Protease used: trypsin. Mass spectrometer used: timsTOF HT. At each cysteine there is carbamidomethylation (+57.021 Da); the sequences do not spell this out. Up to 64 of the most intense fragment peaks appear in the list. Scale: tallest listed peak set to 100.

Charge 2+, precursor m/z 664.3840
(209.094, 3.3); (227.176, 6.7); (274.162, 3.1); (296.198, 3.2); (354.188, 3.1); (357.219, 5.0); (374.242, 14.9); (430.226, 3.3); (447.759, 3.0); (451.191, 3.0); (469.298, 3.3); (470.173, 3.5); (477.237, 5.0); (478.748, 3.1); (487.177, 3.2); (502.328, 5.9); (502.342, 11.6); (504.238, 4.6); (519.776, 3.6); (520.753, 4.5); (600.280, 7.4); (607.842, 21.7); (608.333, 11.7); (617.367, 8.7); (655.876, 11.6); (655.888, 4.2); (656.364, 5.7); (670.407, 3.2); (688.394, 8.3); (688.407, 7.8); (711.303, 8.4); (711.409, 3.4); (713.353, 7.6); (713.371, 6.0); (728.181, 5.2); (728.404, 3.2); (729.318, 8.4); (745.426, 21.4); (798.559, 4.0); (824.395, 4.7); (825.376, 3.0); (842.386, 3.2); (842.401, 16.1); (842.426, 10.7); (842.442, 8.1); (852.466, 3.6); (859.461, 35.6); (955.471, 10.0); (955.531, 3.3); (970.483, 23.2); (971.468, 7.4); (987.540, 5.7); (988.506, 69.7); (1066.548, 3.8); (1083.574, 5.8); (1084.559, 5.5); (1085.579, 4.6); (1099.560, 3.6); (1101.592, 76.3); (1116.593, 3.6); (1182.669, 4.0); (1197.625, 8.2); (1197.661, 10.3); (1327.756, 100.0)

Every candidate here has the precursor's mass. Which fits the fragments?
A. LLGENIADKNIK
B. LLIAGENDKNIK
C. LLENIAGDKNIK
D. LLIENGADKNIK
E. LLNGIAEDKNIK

D, i.e. LLIENGADKNIK. Compare the matched b and y ions: 8 for A, 8 for B, 8 for C, 12 for D and 8 for E.

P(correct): 0.99
Fragment matches: precursor at 1327.756, y10 at 1101.592, y9 at 988.506, y8 at 859.461, y9-H2O at 970.483, y11++ at 607.842, y7 at 745.426, y3 at 374.242, y4 at 502.342, precursor-NH3++ at 655.876, y11-NH3 at 1197.661, y5 at 617.367, y6 at 688.394, y8-NH3 at 842.442, y9-NH3 at 971.468, b2 at 227.176, y10-H2O at 1083.574, y10-NH3 at 1084.559, y3-NH3 at 357.219, b7 at 711.409, b4 at 469.298, y7-NH3 at 728.404